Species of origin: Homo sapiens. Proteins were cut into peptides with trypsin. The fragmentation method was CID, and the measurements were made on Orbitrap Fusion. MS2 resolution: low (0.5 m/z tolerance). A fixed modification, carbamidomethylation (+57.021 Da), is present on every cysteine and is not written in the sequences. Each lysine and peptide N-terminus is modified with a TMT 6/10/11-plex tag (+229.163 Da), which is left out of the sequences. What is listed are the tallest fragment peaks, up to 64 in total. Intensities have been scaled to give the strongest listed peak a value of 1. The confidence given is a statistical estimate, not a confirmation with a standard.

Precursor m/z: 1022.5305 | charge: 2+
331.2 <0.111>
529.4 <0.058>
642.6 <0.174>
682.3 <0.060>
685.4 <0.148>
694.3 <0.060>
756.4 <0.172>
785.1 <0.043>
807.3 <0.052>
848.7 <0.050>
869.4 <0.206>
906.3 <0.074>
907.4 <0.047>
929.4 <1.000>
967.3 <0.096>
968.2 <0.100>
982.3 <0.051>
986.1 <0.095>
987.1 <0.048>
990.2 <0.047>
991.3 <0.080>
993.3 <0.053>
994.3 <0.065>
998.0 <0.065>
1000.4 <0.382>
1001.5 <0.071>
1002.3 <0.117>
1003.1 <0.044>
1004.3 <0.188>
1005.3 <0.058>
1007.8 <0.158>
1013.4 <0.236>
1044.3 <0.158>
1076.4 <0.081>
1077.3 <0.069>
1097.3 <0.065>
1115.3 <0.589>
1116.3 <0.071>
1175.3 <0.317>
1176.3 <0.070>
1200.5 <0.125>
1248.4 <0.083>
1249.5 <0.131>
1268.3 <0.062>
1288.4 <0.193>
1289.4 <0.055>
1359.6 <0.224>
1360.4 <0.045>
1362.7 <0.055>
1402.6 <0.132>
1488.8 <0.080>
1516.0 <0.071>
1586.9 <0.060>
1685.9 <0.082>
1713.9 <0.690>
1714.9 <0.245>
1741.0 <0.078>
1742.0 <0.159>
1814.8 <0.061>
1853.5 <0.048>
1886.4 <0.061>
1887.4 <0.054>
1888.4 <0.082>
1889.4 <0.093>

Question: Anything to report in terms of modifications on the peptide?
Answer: No modification to report.

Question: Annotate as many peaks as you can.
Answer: b1 at 331.2 | y5 at 529.4 | b4 at 685.4 | b5 at 756.4 | b6 at 869.4 | y9 at 929.4 | b7-H2O at 982.3 | b7 at 1000.4 | b7+i at 1001.5 | precursor-H2O²⁺ at 1013.4 | y10 at 1044.3 | b8-H2O at 1097.3 | b8 at 1115.3 | b8+i at 1116.3 | y11 at 1175.3 | y11+i at 1176.3 | y12 at 1288.4 | y12+i at 1289.4 | y13 at 1359.6 | y13+i at 1360.4 | b11 at 1402.6 | y14 at 1488.8 | b13 at 1586.9 | b14 at 1685.9 | y16 at 1713.9 | y16+i at 1714.9

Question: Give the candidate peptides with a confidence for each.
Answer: TPQEAIMDGTEIAVSPR [almost certain, 99%]

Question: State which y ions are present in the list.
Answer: y5, y9, y10, y11, y12, y13, y14 and y16.

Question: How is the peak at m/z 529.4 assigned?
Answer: The identity of the m/z 529.4 peak is y5: the last 5 residues (AVSPR), charge 1+.